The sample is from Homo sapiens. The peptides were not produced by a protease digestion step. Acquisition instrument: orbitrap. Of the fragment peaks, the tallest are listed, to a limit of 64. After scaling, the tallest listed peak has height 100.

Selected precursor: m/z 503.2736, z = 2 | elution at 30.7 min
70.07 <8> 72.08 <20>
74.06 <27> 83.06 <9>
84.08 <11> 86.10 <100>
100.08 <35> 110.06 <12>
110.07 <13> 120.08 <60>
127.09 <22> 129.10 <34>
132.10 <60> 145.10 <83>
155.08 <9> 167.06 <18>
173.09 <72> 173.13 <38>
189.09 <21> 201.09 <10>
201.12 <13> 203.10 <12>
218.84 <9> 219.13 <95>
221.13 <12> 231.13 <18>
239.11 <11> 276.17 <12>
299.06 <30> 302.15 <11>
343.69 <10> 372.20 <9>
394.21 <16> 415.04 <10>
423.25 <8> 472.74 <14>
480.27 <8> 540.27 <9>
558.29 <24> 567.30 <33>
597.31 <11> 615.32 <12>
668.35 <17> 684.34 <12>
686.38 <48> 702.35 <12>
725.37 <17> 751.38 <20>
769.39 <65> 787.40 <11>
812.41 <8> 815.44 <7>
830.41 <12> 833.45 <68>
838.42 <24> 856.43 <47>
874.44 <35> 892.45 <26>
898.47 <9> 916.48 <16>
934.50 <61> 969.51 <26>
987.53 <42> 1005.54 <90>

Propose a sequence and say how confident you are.
ATFKHTTSI - 99%

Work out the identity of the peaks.
86.10 → immonium L/I
219.13 → y2
1005.54 → p
145.10 → a2
173.09 → b2
833.45 → y7
769.39 → b7-H2O
934.50 → y8
132.10 → y1
120.08 → immonium F
686.38 → y6
856.43 → b8-H2O
874.44 → b8
567.30 → b5-H2O
74.06 → immonium T
558.29 → y5
189.09 → int. TS
668.35 → b6-H2O
394.21 → b7++
916.48 → y8-H2O
201.12 → y2-H2O
110.07 → immonium H
276.17 → int. FK
203.10 → int. TT
239.11 → int. HT
302.15 → b3-H2O
787.40 → b7
84.08 → immonium K-NH3
343.69 → b6++
540.27 → y5-H2O
155.08 → b2-H2O
815.44 → y7-H2O

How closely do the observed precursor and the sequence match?
The deviation from the calculated m/z of 503.2718 is +3.5 ppm.

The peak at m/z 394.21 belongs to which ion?
m/z 394.21 is due to b7++, that is, the first 7 residues (ATFKHTT), charge 2+.

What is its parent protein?
YTH domain-containing family protein 3 (YTHDF3, Q7Z739), residues 551 to 559.